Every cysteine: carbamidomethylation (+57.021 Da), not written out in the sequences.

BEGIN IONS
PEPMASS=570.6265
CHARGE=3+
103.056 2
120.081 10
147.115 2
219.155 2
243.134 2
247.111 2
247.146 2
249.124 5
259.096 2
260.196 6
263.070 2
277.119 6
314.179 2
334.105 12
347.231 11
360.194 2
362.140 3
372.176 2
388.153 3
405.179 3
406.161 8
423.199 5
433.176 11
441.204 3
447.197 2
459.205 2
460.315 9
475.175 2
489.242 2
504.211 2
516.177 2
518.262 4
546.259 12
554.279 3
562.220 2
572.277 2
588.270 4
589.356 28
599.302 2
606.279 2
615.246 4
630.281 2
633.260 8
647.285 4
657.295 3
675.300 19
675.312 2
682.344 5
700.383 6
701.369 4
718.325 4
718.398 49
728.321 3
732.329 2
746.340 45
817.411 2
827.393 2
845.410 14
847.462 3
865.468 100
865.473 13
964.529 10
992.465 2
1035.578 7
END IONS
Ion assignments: y1 +K = 147.115, y2 +L = 260.196, y3 +S = 347.231, y4 +L = 460.315, y5 +E = 589.356, y6 +E = 718.398, y7 +F = 865.468, y8 +V = 964.529, y9 +A = 1035.578, b3 +ADM[Oxidation] = 334.105, b4 +V = 433.176, b5 +I = 546.259, b6 +E = 675.300, b7 +A = 746.340, b8 +V = 845.410, b9 +F = 992.465, y6-H2O = 700.383, y6-NH3 = 701.369, y7-H2O = 847.462, b6-H2O = 657.295, b7-CH4SO = 682.344, b7-H2O = 728.321, b8-H2O = 827.393, a4 = 405.179, a5 = 518.262, a8 = 817.411, int IE = 243.134, int M[Oxidation]V = 247.111, int VF = 247.146, int FE-CO = 249.124, int DM[Oxidation] = 263.070, int FE = 277.119, int M[Oxidation]VI = 360.194, int DM[Oxidation]V = 362.140, int EEL = 372.176, int FEE-H2O = 388.153, int FEE = 406.161, int M[Oxidation]VIE = 489.242, imm(F) = 120.081
Proposed peptide: ADM[Oxidation]VIEAVFEELSLK [0.99]
Modified residues: oxidation on M3 | Error: -1.0 ppm | Intensity explained: 84% | Cleavages seen: 12 of 14 | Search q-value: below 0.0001 | Observed mass: 1708.858 Da

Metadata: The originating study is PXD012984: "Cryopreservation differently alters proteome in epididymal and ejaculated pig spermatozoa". The sample was obtained from Sus scrofa domesticus. Experimental condition: material: spermatozoa. Digest: trypsin. Note that the instrument was TripleTOF 5600.